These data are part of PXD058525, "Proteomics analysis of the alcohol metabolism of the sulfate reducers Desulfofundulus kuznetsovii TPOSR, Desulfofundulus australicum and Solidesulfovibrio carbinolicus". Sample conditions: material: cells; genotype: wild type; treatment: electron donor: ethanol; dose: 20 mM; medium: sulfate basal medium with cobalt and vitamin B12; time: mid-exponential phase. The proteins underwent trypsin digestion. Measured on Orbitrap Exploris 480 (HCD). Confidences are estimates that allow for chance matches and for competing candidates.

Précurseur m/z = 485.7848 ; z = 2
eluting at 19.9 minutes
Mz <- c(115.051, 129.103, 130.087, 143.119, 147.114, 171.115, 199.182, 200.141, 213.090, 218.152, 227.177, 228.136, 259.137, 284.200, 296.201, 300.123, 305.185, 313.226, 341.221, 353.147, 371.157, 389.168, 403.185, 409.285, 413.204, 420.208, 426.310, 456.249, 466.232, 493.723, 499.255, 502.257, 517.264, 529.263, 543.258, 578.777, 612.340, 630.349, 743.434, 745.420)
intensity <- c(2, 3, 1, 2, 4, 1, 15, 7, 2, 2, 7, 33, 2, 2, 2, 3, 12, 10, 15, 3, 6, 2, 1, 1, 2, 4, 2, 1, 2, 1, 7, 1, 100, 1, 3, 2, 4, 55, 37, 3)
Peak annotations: {"147.114": "y1", "218.152": "y2", "305.185": "y3", "420.208": "y4", "517.264": "y5", "259.137": "y5^2+", "630.349": "y6", "743.434": "y7", "115.051": "b2", "228.136": "b3", "341.221": "b4", "129.103": "y1-H2O", "130.087": "y1-NH3", "403.185": "y4-NH3", "499.255": "y5-H2O", "612.340": "y6-H2O", "200.141": "a3", "313.226": "a4", "143.119": "int GI-CO", "171.115": "int GI", "199.182": "int II-CO", "213.090": "int PD", "227.177": "int II", "284.200": "int GII", "300.123": "int PDS", "371.157": "int PDSA", "413.204": "int IPDS"}
Sequence: GGIIIPDSAK (prob. 0.99)
PTMs: none; Theoretical neutral mass: 969.5495 Da; Precursor error: +5.7 ppm; Matched intensity: 93%; Backbone bonds with an ion: 8 of 9